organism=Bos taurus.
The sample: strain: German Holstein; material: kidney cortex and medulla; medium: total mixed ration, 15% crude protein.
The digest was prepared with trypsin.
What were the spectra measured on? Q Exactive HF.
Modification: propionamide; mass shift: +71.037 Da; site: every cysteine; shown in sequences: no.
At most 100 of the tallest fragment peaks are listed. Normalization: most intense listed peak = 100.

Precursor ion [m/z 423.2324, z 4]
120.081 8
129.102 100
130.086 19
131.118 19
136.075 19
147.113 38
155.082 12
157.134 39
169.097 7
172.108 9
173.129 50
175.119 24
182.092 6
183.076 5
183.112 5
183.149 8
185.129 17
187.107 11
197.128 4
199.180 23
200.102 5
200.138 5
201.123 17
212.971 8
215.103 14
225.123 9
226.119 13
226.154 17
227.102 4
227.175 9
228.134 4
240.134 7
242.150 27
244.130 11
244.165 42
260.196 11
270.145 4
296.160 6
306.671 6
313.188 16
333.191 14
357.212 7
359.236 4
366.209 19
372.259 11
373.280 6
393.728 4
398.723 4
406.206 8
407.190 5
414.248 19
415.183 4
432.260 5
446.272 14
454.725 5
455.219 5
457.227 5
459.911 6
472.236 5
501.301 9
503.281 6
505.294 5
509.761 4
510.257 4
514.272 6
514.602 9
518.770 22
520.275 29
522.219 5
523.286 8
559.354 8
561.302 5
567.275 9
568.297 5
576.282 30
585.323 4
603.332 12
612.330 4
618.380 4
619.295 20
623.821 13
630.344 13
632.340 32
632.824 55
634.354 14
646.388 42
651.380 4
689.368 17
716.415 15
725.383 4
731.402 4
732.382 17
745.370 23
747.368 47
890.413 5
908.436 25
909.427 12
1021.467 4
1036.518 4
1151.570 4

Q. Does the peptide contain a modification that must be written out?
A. Yes (deamidation on N9).

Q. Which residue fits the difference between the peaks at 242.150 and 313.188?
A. A residue mass of 71.037, that of alanine (A), matches the observed gap of 71.038.

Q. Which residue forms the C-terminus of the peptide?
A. Lysine, symbol K.

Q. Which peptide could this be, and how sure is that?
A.
#1 IQALLDKYN[Deamidated]EEKPK - almost certain, 99%

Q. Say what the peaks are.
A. y1-H2O+ (129.102); y1-NH3+ (130.086); imm. Y (136.075); y1+ (147.113); b2-NH3+ (225.123); y2-H2O+ (226.154); b2+ (242.150); y2+ (244.165); b3-NH3+ (296.160); y5-H2O++ (306.671); b3+ (313.188); int LDK (357.212); y3+ (372.259); int DKY (407.190); y7++ (454.725); y11+++ (459.911); y4+ (501.301); y8-H2O++ (509.761); y8-NH3++ (510.257); y8++ (518.770); int LDKY (520.275); int DKYN[Deamidated] (522.219); y9-H2O++ (567.275); y9++ (576.282); y5-H2O+ (612.330); y10-H2O++ (623.821); y5+ (630.344); y10++ (632.824); y11++ (689.368); y6+ (745.370); y7-H2O+ (890.413); y7+ (908.436); y8+ (1036.518); y9+ (1151.570)

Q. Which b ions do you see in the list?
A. b2 and b3.

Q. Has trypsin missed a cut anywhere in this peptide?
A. Missed cleavage count: 1; located after K7.

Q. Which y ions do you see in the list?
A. y1, y2, y3, y4, y5, y6, y7, y8, y9, y10 and y11.

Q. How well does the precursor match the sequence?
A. Using the theoretical m/z of 423.2319, one obtains an error of +1.2 ppm.